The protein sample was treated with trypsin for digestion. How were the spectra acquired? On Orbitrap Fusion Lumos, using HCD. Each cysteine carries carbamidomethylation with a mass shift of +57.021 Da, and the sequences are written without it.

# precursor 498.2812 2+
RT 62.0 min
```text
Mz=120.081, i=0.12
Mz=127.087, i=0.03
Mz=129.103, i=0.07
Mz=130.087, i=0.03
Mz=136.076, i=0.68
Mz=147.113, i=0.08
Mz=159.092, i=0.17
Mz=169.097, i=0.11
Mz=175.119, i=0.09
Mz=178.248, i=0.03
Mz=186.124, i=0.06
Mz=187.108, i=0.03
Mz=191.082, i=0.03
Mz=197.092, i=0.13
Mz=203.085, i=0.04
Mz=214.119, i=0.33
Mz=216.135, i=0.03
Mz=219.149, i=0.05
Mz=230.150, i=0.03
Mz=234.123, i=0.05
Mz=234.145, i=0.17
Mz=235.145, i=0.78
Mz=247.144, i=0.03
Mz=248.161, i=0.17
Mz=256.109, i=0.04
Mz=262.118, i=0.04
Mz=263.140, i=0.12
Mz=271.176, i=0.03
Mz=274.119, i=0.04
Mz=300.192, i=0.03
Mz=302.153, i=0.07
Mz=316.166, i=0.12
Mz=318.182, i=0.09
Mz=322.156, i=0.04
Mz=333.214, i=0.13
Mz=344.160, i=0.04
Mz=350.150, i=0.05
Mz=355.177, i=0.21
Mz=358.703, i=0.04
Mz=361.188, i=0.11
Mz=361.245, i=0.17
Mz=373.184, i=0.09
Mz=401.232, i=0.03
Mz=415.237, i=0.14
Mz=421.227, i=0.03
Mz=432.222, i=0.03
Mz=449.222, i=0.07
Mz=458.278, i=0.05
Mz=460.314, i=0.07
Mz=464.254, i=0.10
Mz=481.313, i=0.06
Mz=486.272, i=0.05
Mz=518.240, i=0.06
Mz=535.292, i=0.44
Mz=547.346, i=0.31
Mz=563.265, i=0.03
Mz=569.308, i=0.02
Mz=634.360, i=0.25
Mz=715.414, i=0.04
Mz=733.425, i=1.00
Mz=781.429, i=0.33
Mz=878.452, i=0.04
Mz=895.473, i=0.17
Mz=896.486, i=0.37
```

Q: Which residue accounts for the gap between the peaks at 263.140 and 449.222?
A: Measured gap 186.082 versus residue mass 186.079: a match to tryptophan (W).

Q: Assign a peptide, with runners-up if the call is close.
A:
- VYWSVITK (confident, 99%)

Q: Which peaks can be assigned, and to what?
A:
129.103	y1-H2O+
130.087	y1-NH3+
136.076	immonium Y
147.113	y1+
159.092	immonium W
169.097	SV-H2O internal
187.108	SV internal
230.150	y2-H2O+
235.145	a2+
248.161	y2+
256.109	WS-H2O internal
263.140	b2+
274.119	WS internal
300.192	SVI internal
322.156	YW-CO internal
350.150	YW internal
358.703	y6-NH3++
361.245	y3+
421.227	a3+
449.222	b3+
460.314	y4+
486.272	WSVI internal
518.240	b4-H2O+
547.346	y5+
715.414	y6-H2O+
733.425	y6+
896.486	y7+
Probable second peptide in the scan: VNFVAMVSK/2 at m/z 497.77, with b2+ 214.119, y2+ 234.145, y3+ 333.214, b3+ 361.188, y4+ 464.254, y5+ 535.292, y6+ 634.360, y7+ 781.429, y8+ 895.473